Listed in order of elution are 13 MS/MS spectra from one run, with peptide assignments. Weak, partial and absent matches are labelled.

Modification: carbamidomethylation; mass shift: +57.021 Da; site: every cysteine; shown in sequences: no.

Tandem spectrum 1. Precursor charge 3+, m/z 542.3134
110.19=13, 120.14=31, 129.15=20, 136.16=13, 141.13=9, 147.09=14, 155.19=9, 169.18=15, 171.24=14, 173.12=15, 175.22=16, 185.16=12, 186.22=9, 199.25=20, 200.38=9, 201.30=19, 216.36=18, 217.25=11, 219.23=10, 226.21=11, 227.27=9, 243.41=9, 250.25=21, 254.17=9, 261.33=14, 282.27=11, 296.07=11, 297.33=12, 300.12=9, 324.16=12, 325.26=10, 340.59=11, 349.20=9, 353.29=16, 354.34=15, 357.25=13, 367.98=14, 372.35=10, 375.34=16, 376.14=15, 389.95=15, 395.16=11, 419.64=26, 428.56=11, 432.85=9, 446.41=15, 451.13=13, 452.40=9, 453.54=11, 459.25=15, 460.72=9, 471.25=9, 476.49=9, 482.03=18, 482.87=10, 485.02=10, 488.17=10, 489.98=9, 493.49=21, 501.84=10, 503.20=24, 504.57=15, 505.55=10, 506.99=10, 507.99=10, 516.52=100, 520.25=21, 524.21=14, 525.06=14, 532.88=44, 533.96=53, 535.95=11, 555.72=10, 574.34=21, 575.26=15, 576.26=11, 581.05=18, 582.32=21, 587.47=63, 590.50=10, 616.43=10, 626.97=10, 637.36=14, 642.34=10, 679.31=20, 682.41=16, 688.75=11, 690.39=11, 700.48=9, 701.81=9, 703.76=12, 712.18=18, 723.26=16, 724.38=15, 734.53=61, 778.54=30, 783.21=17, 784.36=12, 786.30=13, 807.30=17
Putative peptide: PKPASTPVIFAGGQVR - near certain
Calculated mass: 1623.9097 Da; From protein: Pcbp3 protein (Pcbp3, Q8CFQ6); Organism: Mus musculus
Ion assignments: y5 = 516.52, y6 = 587.47, y7 = 734.53, F immonium = 120.14, b8 = 778.54, b6 = 582.32, y1 = 175.22, b8^2 = 389.95, y4 = 459.25, b9^2 = 446.41, b2 = 226.21, y12^2 = 616.43, y14^2 = 700.48

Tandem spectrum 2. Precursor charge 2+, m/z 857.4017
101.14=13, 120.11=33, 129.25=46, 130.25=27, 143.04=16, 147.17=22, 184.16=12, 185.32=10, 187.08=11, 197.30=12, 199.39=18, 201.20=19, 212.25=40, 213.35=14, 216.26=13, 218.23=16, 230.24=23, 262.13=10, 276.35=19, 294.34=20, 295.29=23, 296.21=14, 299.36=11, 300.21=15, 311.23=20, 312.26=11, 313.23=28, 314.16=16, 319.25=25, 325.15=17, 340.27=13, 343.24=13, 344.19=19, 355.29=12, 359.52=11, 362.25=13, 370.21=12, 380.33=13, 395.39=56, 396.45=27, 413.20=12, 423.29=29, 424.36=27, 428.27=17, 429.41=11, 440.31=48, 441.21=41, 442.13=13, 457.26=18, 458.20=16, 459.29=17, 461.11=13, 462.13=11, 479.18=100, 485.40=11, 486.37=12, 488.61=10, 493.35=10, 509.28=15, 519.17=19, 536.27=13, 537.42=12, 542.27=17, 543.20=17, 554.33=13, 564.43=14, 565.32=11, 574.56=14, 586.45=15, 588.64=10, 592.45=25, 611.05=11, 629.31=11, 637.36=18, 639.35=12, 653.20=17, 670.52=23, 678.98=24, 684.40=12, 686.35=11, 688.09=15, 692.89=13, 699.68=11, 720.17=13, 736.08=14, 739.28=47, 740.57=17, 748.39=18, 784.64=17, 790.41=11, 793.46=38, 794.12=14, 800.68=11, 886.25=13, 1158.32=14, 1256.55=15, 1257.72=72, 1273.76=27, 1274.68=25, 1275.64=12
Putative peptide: unknown

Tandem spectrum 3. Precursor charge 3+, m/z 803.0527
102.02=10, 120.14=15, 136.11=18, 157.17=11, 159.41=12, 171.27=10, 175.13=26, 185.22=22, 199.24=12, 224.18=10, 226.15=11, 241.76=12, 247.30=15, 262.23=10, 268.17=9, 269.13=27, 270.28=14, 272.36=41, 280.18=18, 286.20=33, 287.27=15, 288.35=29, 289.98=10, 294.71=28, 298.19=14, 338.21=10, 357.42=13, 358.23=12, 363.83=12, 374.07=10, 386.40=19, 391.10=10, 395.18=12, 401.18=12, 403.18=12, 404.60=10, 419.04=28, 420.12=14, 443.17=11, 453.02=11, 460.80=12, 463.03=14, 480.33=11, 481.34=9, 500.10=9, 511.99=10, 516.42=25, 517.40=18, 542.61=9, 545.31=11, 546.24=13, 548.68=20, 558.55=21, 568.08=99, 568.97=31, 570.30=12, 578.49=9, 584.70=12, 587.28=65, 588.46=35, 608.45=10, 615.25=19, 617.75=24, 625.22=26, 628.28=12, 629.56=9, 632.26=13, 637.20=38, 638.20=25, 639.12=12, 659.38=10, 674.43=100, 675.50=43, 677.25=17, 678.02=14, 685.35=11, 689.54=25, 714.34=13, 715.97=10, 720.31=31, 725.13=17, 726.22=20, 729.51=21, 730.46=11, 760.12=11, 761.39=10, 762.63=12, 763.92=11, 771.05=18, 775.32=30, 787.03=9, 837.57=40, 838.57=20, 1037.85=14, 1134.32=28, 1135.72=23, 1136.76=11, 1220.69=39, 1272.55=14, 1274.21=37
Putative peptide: ERPQLTECEEPSIYSPAFPR selected as M+1 - toss-up / ERPQ(deam)LTECEEPSIYSPAFPR - long shot / ER(cit)PQLTECEEPSIYSPAFPR - long shot
From protein: Membrane-associated phosphatidylinositol transfer protein 1 (Pitpnm1, O35954); Organism: Mus musculus
Ion assignments, assuming the first: y6 = 674.43, y10^2 = 568.08, y5 = 587.28, y6+i = 675.50, y2 = 272.36, y7 = 837.57, b10^2 = 637.20, b2 = 286.20, b2-17 = 269.13, y1 = 175.13, y7+i = 838.57, Y immonium = 136.11, F immonium = 120.14, b10 = 1272.55, y11^2 = 632.26, y5-17 = 570.30, y1-18 = 157.17, b11^2 = 685.35, a1 = 102.02, b2-18 = 268.17

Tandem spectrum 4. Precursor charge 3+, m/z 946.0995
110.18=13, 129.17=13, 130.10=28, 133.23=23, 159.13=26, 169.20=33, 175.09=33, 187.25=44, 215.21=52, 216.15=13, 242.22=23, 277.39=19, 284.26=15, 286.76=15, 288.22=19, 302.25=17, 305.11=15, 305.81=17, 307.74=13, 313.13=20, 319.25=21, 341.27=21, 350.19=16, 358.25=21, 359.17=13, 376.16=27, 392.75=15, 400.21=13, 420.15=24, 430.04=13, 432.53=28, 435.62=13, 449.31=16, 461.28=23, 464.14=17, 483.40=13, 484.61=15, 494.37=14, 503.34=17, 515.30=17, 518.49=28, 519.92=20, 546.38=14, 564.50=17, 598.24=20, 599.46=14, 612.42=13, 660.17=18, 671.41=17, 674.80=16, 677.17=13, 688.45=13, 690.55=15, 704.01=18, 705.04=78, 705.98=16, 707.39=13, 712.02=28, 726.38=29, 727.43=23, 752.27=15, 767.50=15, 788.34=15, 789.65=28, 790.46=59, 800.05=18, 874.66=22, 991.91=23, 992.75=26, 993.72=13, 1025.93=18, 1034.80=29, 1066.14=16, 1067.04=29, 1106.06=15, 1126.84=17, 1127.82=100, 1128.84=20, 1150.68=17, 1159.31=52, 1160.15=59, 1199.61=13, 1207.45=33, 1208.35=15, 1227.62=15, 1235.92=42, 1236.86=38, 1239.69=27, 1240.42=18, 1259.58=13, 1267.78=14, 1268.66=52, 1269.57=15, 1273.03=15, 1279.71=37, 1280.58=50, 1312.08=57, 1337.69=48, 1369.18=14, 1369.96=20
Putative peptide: VDSGCWM(ox)LYERPNYQGHQYFLR selected as M+1 - long shot / VDSGCWM(ox)LYERPNYQGHQ(deam)YFLR - long shot / VDSGCWM(ox)LYERPNYQ(deam)GHQYFLR - long shot
Ion assignments, assuming the first: b6 or y16-18^3 = 705.04, y17^2 = 1159.31, b2 = 215.21, a2 = 187.25, y1 = 175.09, y5 = 726.38, y11^2 = 712.02, y15^2 = 992.75, W immonium = 159.13, y4 = 598.24, y2 = 288.22, b3 = 302.25, y16^2 = 1066.14, y19^2 = 1267.78, H immonium = 110.18, b11^2 = 707.39

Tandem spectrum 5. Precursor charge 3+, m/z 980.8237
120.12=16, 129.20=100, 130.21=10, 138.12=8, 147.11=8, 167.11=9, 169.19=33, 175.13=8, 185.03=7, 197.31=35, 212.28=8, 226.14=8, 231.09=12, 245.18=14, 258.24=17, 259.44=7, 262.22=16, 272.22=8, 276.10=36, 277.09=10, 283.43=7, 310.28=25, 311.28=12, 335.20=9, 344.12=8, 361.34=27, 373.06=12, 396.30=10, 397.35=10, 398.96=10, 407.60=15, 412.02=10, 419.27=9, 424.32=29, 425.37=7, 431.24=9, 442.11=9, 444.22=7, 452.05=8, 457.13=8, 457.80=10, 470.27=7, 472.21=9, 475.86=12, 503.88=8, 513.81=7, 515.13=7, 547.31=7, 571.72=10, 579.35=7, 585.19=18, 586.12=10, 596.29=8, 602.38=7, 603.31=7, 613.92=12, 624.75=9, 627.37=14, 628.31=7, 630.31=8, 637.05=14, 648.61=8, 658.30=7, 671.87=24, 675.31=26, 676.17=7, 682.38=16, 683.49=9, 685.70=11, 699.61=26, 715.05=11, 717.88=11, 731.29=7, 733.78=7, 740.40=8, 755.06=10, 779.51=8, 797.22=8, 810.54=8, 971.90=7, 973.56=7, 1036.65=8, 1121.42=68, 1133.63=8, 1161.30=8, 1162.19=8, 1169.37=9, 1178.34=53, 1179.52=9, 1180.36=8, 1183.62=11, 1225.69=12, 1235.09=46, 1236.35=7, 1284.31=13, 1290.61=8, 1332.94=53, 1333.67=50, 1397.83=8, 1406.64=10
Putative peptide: unassigned

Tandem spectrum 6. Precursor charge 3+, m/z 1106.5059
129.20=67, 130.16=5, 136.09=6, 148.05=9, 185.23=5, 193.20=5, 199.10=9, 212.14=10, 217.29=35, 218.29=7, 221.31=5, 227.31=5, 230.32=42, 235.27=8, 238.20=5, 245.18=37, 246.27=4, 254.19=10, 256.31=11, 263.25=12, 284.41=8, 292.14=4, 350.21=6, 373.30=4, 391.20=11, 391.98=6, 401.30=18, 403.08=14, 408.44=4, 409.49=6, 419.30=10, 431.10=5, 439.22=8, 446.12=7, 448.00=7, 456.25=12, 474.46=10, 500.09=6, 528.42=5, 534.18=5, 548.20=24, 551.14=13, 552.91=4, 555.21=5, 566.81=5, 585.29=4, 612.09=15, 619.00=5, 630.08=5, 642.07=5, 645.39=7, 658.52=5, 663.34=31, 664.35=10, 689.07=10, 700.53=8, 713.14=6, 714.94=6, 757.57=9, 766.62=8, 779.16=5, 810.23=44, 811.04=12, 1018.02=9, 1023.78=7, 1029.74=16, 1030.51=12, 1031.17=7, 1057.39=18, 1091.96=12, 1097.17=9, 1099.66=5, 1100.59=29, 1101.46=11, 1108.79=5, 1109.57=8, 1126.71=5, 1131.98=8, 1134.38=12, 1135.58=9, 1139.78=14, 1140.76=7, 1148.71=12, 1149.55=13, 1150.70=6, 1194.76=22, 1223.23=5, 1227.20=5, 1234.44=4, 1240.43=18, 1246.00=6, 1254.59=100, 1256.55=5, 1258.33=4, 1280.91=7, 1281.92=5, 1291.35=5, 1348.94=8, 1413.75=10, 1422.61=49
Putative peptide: TKPFPWGDGNHTLFHNPHVN(deam)PLPTGYEDE - likely / TKPFPWGDGNHTLFHN(deam)PHVNPLPTGYEDE - long shot
The doubt is over which residue is modified.
From protein: Cytochrome c oxidase subunit 6A1, mitochondrial (Cox6a1, P43024); Organism: Mus musculus
Ion assignments, assuming the first: b22^2 = 1254.59, y25^2 = 1422.61, y7 = 810.23, b2 = 230.32, y5 = 612.09, b20^2 = 1149.55, b10^2 = 551.14, b4-18 = 456.25, y7+i = 811.04, b19^2 = 1091.96, y2 = 263.25, y25-18^2 = 1413.75, b4 = 474.46, b2-18 = 212.14, b6 = 757.57, y1 = 148.05, y19^2 = 1109.57, y6 = 713.14, Y immonium = 136.09, y4 = 555.21, y11 = 1234.44

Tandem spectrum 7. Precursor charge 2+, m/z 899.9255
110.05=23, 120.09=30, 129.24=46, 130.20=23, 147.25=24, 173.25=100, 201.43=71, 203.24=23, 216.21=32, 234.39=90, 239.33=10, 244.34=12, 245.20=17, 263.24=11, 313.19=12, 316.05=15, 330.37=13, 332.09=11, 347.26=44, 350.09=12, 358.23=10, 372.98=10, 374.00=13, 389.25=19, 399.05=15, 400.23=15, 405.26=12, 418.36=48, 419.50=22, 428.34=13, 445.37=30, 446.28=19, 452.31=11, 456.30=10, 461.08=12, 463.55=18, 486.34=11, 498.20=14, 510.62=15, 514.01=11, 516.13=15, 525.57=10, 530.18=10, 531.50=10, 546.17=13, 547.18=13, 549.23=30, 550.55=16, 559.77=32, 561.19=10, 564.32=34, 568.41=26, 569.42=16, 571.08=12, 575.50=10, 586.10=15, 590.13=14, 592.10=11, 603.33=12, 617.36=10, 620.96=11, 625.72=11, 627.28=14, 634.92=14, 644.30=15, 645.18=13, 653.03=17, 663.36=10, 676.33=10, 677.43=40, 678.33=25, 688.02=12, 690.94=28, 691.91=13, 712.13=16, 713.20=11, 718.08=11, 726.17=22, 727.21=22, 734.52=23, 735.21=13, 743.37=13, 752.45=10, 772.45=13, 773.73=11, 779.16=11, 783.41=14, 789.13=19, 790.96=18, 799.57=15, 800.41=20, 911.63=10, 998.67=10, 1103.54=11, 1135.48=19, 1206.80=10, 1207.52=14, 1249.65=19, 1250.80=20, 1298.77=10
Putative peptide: SIEDFAHSSFQMALSK selected as M+1 - very likely
Calculated mass: 1796.8403 Da; From protein: Isocitrate dehydrogenase [NADP] cytoplasmic (Idh1, O88844); Organism: Mus musculus
Ion assignments: a2 = 173.25, y2 = 234.39, b2 = 201.43, y4 = 418.36, y1-18 = 129.24, y3 = 347.26, y6 = 677.43, a5 = 564.32, y2-18 = 216.21, b4 = 445.37, F immonium = 120.09, y5 = 549.23, y10^2 = 568.41, y1 = 147.25, H immonium = 110.05, b7 = 800.41, y10 = 1135.48, b11 = 1249.65, y14^2 = 799.57, a7 = 772.45, b3 or y3-17 = 330.37, b10-18 = 1103.54, y11 = 1206.80, y9 = 998.67, y8 = 911.63, b6 = 663.36

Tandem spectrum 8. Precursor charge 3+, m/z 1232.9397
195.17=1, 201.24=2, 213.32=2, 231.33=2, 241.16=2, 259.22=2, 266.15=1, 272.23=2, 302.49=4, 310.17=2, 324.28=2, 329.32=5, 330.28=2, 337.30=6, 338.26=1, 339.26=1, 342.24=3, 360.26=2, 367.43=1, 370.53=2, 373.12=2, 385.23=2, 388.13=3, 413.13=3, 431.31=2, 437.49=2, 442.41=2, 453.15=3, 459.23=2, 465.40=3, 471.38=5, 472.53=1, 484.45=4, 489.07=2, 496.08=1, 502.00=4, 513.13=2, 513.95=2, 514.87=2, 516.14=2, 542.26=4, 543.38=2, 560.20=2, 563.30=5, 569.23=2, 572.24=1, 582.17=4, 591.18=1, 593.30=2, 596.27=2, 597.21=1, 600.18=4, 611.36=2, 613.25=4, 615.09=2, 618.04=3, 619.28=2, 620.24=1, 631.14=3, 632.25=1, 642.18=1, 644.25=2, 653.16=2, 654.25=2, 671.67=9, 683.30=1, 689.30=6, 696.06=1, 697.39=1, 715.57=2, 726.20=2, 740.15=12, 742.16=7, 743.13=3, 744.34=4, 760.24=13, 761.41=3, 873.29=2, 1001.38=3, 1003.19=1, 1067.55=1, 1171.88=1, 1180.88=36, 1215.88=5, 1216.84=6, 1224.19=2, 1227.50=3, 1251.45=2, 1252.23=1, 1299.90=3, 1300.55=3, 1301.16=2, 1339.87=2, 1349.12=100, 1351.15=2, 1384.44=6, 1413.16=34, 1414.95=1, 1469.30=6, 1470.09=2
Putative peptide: no confident match

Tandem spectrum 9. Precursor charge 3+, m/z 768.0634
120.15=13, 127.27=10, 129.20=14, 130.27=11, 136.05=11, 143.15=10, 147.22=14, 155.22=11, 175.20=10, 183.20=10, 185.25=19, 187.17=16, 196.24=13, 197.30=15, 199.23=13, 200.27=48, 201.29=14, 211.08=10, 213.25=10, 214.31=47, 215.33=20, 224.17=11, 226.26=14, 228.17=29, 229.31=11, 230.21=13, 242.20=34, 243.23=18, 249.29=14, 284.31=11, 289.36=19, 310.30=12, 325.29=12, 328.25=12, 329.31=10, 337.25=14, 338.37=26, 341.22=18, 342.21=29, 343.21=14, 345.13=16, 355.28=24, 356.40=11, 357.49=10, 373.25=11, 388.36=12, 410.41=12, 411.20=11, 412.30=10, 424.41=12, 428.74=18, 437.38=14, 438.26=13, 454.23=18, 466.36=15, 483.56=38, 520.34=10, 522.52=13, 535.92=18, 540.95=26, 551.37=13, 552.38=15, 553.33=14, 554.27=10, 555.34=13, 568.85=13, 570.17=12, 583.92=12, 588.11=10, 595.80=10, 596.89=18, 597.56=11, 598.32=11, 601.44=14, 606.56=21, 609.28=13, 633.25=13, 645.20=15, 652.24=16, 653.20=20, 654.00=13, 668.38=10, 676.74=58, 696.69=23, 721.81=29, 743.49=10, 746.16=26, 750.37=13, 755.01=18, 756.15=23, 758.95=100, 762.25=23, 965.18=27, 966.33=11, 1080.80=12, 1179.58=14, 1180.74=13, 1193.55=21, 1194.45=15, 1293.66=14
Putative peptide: DQ(deam)QRGSFSSTPELGHTSLLLK - long shot / DQQ(deam)RGSFSSTPELGHTSLLLK - long shot / DQQRGSFSSTPELGHTSLLLK selected as M+1 - long shot
Ion assignments, assuming the first: y2-18 = 242.20, parent-18^3 = 762.25, b11^2 = 596.89, b8^2 = 454.23, a3 = 345.13, y1 = 147.22, b6^2 = 337.25, F immonium = 120.15, y3 or b3 = 373.25

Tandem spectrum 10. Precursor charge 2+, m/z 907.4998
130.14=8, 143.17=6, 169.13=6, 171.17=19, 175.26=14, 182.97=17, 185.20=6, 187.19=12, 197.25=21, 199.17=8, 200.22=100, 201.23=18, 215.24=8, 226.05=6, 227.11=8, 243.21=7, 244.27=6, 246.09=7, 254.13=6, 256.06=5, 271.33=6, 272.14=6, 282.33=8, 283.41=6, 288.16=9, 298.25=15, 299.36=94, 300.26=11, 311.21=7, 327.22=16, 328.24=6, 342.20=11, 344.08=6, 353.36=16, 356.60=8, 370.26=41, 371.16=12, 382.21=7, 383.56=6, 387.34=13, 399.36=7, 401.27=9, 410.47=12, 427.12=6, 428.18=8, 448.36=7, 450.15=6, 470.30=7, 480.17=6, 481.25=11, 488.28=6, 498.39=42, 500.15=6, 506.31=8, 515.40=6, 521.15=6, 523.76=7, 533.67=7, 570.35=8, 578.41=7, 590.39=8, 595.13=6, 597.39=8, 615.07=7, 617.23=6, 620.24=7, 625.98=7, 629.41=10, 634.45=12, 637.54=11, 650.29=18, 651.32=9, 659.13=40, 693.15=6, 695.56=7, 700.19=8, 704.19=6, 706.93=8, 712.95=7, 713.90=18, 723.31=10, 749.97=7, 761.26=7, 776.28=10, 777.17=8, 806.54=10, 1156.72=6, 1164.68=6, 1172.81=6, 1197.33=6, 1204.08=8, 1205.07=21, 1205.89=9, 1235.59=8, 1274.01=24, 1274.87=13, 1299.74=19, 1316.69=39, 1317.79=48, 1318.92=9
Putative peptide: AQVAQPGGDTIFGK(carb)IIR - very likely
Calculated mass: 1812.9846 Da; From protein: Adenosine 5'-monophosphoramidase HINT1 (Hint1, P70349); Organism: Mus musculus
Ion assignments: b2 = 200.22, b3 = 299.36, b5 = 498.39, b4 = 370.26, y12^2 = 659.13, y12 = 1316.69, y12-17 = 1299.74, b4-17 = 353.36, y1 = 175.26, b4+i = 371.16, b7-18 = 634.45, b5-17 = 481.25, y5 = 629.41, b9-18 = 806.54, y13^2 = 723.31, y2 = 288.16, y3 = 401.27, b3-17 = 282.33, a5 = 470.30, b6-17 = 578.41

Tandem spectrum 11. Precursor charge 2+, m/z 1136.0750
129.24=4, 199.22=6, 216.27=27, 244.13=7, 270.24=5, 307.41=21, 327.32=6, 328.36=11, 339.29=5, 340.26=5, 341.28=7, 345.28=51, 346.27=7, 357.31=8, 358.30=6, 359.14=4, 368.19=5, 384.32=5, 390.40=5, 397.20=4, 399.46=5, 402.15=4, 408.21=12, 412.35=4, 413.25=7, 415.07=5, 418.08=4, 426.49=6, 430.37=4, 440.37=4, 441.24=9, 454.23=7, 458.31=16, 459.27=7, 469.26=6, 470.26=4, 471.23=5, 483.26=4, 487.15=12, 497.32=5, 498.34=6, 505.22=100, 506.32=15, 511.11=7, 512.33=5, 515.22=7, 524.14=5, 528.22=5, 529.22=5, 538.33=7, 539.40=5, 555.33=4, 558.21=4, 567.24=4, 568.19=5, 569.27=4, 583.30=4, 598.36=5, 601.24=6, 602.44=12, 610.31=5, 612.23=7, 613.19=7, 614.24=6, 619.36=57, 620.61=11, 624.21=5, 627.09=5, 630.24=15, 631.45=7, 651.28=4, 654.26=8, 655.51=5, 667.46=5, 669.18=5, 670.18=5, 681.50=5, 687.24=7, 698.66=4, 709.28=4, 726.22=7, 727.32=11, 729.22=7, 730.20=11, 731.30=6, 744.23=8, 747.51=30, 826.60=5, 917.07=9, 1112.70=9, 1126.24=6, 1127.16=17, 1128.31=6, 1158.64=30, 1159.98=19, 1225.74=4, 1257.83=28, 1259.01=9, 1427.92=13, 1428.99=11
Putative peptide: TNELGDGGVGLVLQGLQNPTCK selected as M+1 - very likely
Calculated mass: 2269.1372 Da; From protein: Ribonuclease inhibitor (Rnh1, Q91VI7); Organism: Mus musculus
Ion assignments: y4 = 505.22, y5 = 619.36, b3 = 345.28, y6 = 747.51, y10 = 1158.64, y11 = 1257.83, b2 = 216.27, y2 = 307.41, b4 = 458.31, y4+i = 506.32, b6 = 630.24, y13 = 1427.92, y4-18 or a5 = 487.15, y3 = 408.21, a6 or y5-17 = 602.44, b3-17 = 328.36, y11-18^2 = 620.61, b8-17 = 727.32, y13+i = 1428.99, y11+i = 1259.01, b12 = 1112.70, b4-17 = 441.24, b5 = 515.22, b6-18 = 612.23, b4+i = 459.27, b3-18 = 327.32, b2-17 = 199.22, b5-17 = 498.34, b5-18 = 497.32, b9-17 = 826.60, y1-18 = 129.24, a4 = 430.37, b13 = 1225.74, b4-18 = 440.37

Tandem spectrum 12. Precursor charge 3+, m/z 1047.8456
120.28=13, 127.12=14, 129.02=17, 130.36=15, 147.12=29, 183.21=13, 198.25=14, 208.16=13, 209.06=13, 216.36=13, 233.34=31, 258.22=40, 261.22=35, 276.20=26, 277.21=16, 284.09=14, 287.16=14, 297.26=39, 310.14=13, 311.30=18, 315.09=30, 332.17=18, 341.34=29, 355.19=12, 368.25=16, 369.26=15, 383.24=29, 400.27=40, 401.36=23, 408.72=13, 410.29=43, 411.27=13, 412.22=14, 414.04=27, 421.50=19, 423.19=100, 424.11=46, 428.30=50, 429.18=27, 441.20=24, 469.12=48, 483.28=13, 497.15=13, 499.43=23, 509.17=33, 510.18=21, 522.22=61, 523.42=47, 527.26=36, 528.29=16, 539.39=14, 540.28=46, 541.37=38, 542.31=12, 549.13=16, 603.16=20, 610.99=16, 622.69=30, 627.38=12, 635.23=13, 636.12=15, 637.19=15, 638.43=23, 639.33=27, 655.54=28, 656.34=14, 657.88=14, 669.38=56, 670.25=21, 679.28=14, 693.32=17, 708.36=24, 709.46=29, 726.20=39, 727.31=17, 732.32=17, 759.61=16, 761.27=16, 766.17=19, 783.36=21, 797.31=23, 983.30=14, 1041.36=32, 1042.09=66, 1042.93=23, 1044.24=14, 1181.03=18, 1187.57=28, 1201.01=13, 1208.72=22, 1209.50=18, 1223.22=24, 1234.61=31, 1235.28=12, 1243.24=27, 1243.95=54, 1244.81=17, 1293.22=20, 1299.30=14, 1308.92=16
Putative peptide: AGSVLVQAGPWVGYEQANCK(carb)GEQFVFEK - very likely
Calculated mass: 3140.5026 Da; From protein: Beta-crystallin B2 (Crybb2, P62696); Organism: Mus musculus
Ion assignments: y3 = 423.19, parent-18^3 = 1042.09, y4 = 522.22, y5 = 669.38, y21^2 = 1243.95, b5 = 428.30, b6 = 527.26, b4 = 315.09, y1 = 147.12, y2 = 276.20, b8-18 = 708.36, y6 = 797.31, y20^2 = 1208.72, y5+i = 670.25, b9 = 783.36, b14^2 = 693.32, b2 = 129.02, b6+i = 528.29, y8 = 983.30, a4 = 287.16, y10^2 = 657.88, a7 = 627.38

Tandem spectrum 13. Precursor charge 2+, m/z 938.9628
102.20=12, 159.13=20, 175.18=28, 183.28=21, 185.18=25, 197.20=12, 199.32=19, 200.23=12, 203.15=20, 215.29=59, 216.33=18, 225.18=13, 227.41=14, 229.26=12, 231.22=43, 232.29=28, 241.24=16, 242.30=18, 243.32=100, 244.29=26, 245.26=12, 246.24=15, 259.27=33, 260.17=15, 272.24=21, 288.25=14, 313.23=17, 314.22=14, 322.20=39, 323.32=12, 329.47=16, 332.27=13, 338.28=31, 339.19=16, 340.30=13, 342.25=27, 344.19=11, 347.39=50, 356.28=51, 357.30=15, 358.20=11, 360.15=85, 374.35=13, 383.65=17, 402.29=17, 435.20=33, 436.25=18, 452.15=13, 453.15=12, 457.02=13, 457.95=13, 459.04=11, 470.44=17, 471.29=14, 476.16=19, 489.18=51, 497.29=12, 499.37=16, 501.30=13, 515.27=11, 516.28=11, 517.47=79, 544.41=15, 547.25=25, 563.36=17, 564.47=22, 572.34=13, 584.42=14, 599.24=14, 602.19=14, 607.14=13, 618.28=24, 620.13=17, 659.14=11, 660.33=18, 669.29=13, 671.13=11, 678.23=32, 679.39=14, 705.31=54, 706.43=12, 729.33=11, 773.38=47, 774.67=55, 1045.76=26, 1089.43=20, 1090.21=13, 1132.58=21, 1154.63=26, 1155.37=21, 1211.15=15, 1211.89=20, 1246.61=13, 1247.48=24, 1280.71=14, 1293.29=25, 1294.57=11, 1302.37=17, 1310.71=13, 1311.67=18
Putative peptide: EIILDDDECPLQIFR selected as M+1 - likely / EIILDDDECPLQ(deam)IFR - long shot
Deamidation and a 13C precursor both add about 1 Da.
From protein: Afadin (Afdn, Q9QZQ1); Organism: Mus musculus
Ion assignments, assuming the first: b2 = 243.32, a2 = 215.29, b3 = 356.28, y6 = 773.38, y2 = 322.20, y3 = 435.20, b3-18 = 338.28, y1 = 175.18, y4 = 563.36, b3+i = 357.30, b5 = 584.42, b2-18 = 225.18, a1 = 102.20

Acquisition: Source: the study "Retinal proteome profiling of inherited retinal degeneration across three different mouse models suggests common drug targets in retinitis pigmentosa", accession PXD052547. Taxonomy: Mus musculus. The study profiles the retinal proteome of three inherited retinal degeneration mouse models (rd10, RhoP23H/WT and Rpe65 knockout) against age- and sex-matched wild-type mice to find shared disease pathways and drug targets in retinitis pigmentosa. Cohorts were raised at two institutions and measured in three facilities with data-dependent or data-independent acquisition. The runs here are P23H heterozygous retinas from one data-dependent acquisition cohort. Sample details: material: retina; genotype: RhoP23H/WT heterozygous; health: retinitis pigmentosa model (autosomal dominant). The proteins underwent trypsin digestion. Fragmentation was carried out by HCD, with Orbitrap Fusion Lumos as the instrument. MS2 resolution: low (0.5 m/z tolerance).